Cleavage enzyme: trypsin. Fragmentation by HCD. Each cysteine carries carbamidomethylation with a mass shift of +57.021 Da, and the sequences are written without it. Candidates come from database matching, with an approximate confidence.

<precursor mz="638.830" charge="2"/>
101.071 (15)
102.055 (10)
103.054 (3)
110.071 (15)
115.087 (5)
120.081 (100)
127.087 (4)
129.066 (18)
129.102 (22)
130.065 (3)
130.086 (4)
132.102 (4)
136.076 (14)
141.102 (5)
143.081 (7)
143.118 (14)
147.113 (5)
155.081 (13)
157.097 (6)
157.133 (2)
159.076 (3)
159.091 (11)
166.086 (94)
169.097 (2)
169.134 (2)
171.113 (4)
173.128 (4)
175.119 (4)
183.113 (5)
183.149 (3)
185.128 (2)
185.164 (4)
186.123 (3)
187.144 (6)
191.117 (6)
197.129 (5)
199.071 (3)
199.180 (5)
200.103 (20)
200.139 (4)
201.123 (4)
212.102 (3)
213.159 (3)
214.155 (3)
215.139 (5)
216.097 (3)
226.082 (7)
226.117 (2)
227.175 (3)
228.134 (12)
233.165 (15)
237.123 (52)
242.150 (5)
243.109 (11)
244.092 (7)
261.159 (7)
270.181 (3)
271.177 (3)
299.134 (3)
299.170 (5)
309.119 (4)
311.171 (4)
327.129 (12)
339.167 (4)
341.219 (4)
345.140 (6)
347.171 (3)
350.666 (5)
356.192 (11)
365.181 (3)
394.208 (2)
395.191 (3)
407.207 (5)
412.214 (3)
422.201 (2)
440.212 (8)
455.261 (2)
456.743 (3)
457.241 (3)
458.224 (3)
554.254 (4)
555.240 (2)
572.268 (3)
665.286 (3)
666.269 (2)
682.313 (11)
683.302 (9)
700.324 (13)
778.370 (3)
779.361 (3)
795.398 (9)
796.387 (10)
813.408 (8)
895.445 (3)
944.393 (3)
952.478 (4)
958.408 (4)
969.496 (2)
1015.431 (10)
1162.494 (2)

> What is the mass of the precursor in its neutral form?
The expression (m/z − 1.00728) × 2 evaluates to 1275.645 Da.

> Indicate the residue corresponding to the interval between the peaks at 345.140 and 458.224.
The observed gap, 113.084, agrees with the residue mass of leucine or isoleucine (L/I), 113.084.

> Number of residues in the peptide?
12 amino acid residues.

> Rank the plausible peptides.
1. ENTLNQLVGAAF: 0.99

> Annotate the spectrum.
mz,ion
166.086,y1
237.123,y2
365.181,y4
244.092,b2
345.140,b3
458.224,b4
572.268,b5
700.324,b6
813.408,b7
969.496,b9
347.171,y4-H2O
226.082,b2-H2O
327.129,b3-H2O
440.212,b4-H2O
554.254,b5-H2O
555.240,b5-NH3
682.313,b6-H2O
683.302,b6-NH3
795.398,b7-H2O
796.387,b7-NH3
895.445,b8-NH3
952.478,b9-NH3
102.055,a1
216.097,a2
115.087,internal AA-CO
129.066,internal GA
129.102,internal VG-CO
143.081,internal AA
157.097,internal VG
185.164,internal LV-CO
187.144,internal TL-CO
197.129,internal TL-H2O
200.103,internal GAA
200.139,internal LN-CO
213.159,internal LV
214.155,internal QL-CO
215.139,internal TL
228.134,internal LN
242.150,internal QL
243.109,internal NQ
270.181,internal LVG
299.170,internal VGAA
341.219,internal QLV
356.192,internal LNQ
455.261,internal NQLV
457.241,internal TLNQ
101.071,immonium Q
120.081,immonium F

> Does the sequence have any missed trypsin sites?
No site was missed.

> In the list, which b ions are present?
b2, b3, b4, b5, b6, b7 and b9.